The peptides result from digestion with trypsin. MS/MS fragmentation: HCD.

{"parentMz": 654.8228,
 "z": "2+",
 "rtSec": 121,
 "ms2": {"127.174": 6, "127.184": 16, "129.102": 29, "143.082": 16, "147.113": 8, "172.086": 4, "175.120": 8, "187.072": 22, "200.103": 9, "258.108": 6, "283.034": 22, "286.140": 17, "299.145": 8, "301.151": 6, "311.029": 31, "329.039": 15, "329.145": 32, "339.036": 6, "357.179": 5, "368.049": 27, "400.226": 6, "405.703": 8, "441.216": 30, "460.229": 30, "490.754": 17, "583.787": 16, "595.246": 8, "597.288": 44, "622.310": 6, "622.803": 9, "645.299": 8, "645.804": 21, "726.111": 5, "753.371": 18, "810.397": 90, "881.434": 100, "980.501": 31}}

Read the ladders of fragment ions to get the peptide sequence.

The precursor appears at m/z 654.8228 with charge 2+; its neutral mass is 1307.631 Da.

The y series is read from the C-terminus and starts from water plus a proton (19.018):
y1 175.120: +156.102 = R
y? 460.229: +285.109 = an open gap
y? 597.288: +137.059 = H
y? 753.371: +156.083 = a gap consistent with R, or G + V
y? 810.397: +57.026 = G
y? 881.434: +71.037 = A
y? 980.501: +99.067 = V
Gap between the last y ion and the whole peptide (MH+): 328.14 = an open gap

Reading the b ions from the N-terminus, with a proton (1.007) as the start:
b2 143.082: +142.075 = perhaps A + A
b3 200.103: +57.021 = G
b4 329.145: +129.042 = E

So far the sequence reads <gap 142.075>GEVAG<gap 156.083>H<gap 285.109>R, with masses in place of the unread parts.

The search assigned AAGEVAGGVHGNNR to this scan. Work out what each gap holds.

142.075 Da is AA, whose residues add up to 142.074.
156.083 Da is GV, whose residues add up to 156.090.
285.109 Da is GNN, whose residues add up to 285.107.
Total: 1307.633 Da calculated, 1307.631 Da from the precursor.

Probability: 99%
Peaks accounted for:
b2 143.082
y1 175.120
int GE 187.072
b3 200.103
int AGE 258.108
int GEV 286.140
a4 301.151
b4 329.145
int AGEV 357.179
y8^2+ 405.703
y9^2+ 441.216
y4 460.229
y10^2+ 490.754
y12^2+ 583.787
y5 597.288
y7 753.371
y8 810.397
y9 881.434
y10 980.501